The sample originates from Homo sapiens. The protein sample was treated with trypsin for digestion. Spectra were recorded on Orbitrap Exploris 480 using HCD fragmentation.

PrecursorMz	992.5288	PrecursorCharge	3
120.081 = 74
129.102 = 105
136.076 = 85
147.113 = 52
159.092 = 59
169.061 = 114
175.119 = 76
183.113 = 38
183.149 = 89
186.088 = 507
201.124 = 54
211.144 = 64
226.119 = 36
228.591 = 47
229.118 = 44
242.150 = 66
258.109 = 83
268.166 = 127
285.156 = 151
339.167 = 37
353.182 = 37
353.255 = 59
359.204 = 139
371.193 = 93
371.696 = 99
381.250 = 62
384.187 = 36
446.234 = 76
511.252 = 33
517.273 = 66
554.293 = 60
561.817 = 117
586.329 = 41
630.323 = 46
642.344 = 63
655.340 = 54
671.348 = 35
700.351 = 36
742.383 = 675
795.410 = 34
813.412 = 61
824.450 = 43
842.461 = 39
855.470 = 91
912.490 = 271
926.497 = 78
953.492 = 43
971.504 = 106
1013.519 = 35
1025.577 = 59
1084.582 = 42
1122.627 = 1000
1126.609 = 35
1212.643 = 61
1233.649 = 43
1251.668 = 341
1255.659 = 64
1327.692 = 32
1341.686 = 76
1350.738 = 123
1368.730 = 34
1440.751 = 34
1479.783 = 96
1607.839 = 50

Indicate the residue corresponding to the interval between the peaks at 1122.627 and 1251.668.
Difference 129.041, in line with glutamate (E) (residue mass 129.043).

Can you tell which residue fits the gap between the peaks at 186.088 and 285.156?
Peak-to-peak difference 99.068; matches valine (V), residue mass 99.068.

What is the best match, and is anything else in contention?
#1 GQVPTATSALSLELQEVEPLGLPQASPSR (0.99)

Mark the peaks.
169.061: b2-NH3
175.119: y1
183.113: int LS-H2O
183.149: int PL-CO
186.088: b2
201.124: int LS
211.144: int PL
226.119: int PQ
229.118: int EV
242.150: int LQ
258.109: int QE
268.166: int PLG
285.156: b3
353.182: int ELQ-H2O
359.204: y3
371.193: int ELQ
371.696: y7++
381.250: int PLGL
384.187: int PQAS
446.234: y4
517.273: y5
554.293: b6
561.817: y11++
655.340: b7
813.412: b9
855.470: y8
912.490: y9
926.497: b10
1013.519: b11
1025.577: y10
1122.627: y11
1126.609: b12
1233.649: y12-H2O
1251.668: y12
1255.659: b13
1350.738: y13
1368.730: b14
1479.783: y14
1607.839: y15